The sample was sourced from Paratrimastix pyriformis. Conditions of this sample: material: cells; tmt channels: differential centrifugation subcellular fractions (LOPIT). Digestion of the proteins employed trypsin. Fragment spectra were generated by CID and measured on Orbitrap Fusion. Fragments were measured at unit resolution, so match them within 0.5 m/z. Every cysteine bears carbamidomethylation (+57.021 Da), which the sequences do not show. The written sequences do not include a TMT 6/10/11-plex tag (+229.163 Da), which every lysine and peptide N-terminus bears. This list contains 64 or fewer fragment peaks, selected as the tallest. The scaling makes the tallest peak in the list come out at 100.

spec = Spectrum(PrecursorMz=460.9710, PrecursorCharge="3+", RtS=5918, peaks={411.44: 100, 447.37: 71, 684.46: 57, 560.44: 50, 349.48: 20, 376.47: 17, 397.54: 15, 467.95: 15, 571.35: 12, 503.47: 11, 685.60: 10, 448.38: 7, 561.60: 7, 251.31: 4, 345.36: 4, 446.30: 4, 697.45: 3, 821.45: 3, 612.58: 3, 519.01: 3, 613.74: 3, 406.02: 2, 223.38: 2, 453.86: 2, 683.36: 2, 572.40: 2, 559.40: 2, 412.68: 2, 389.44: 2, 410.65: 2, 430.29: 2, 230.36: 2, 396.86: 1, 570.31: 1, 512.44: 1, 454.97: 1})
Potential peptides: {"DLILHLAK": "99%"}
Modifications: only the fixed ones
Chemical formula: C59[13C]8H115N13[15N]2O15
Calculated monoisotopic mass: 1379.8906 Da
Precursor mass error: +0.4 ppm
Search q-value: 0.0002
Precursor neutral mass: 1379.891 Da
Annotation: y1 at 376.47 | y2 at 447.37 | y3 at 560.44 | y4 at 697.45 | y4²⁺ at 349.48 | y5²⁺ at 406.02 | y7²⁺ at 519.01 | b1 at 345.36 | b3 at 571.35 | b4 at 684.46 | b5 at 821.45 | b5²⁺ at 411.44 | b6²⁺ at 467.95 | b7²⁺ at 503.47 | y5-NH3²⁺ at 397.54 | y2 M+1 at 448.38 | y3 M+1 at 561.60 | b3 M+1 at 572.40 | b4 M+1 at 685.60